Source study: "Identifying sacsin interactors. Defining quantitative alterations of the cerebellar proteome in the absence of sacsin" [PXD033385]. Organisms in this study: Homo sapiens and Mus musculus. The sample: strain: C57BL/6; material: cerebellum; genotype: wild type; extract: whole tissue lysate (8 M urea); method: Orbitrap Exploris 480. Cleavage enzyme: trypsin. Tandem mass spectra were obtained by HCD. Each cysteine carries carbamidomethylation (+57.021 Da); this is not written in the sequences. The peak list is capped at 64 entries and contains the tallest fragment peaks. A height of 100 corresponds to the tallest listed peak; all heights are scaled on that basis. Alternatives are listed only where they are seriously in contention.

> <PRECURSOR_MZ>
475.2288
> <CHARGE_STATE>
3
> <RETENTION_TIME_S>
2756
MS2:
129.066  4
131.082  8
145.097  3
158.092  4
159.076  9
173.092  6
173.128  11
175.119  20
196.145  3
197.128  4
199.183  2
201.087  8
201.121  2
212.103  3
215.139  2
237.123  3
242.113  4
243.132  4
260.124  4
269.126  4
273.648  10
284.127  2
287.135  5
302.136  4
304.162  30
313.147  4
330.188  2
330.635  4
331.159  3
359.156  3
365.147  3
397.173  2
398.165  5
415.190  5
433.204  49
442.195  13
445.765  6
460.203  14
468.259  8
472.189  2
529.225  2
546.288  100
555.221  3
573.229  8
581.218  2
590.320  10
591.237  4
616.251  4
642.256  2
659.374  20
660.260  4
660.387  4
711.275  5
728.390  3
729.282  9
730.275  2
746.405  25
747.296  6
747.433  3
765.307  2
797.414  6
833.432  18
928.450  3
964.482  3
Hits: {"TGTAEMSSILEER": 0.99}
Modifications: none
Mass error: -1.0 ppm
Explained intensity: 79%
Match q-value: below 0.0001
Neutral mass: 1422.665 Da
Residues the ladder does not order: T1-G2
Assigned peaks: 131.082 is a2+ | 145.097 is int TA-CO | 158.092 is y1-NH3+ | 159.076 is b2+ | 173.092 is int TA | 173.128 is int SI-CO | 175.119 is y1+ | 201.087 is int AE | 201.121 is int SI | 215.139 is int LE-CO | 242.113 is b3-H2O+ | 243.132 is int LE | 260.124 is b3+ | 273.648 is y4++ | 287.135 is y2-NH3+ | 302.136 is int TAE | 304.162 is y2+ | 313.147 is b4-H2O+ | 330.188 is y5++ | 331.159 is b4+ | 359.156 is int GTAE | 415.190 is y3-H2O+ | 433.204 is y3+ | 442.195 is b5-H2O+ | 460.203 is b5+ | 546.288 is y4+ | 573.229 is b6-H2O+ | 591.237 is b6+ | 659.374 is y5+ | 660.260 is b7-H2O+ | 728.390 is y6-H2O+ | 746.405 is y6+ | 747.296 is b8-H2O+ | 765.307 is b8+ | 833.432 is y7+ | 964.482 is y8+